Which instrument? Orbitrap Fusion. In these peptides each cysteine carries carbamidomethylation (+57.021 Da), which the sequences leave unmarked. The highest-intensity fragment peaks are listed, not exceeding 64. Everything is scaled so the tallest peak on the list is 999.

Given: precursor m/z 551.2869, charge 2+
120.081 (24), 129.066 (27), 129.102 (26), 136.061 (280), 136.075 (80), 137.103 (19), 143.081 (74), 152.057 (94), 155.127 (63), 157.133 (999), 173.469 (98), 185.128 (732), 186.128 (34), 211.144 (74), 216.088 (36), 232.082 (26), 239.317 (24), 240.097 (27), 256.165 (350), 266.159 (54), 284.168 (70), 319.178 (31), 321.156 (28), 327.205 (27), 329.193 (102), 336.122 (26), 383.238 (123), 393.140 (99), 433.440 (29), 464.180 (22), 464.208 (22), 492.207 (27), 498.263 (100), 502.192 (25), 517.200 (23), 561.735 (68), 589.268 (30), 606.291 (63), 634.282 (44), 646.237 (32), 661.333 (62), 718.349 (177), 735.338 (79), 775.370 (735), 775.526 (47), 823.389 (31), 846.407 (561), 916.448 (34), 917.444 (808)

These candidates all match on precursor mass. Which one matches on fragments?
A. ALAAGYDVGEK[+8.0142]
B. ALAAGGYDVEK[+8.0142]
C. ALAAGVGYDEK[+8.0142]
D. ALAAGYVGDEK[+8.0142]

It is B, ALAAGGYDVEK[+8.0142]. b and y ions matched to peaks: 9 for A, 12 for B, 9 for C and 9 for D.

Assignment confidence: 0.99
Peak assignments: 129.066 internal AG; 136.075 immonium Y; 143.081 internal AA; 155.127 y1; 157.133 a2; 185.128 b2; 186.128 b2 M+1; 256.165 b3; 266.159 y2-H2O; 284.168 y2; 327.205 b4; 336.122 internal GYD; 383.238 y3; 393.140 internal GGYD; 498.263 y4; 661.333 y5; 718.349 y6; 775.370 y7; 846.407 y8; 917.444 y9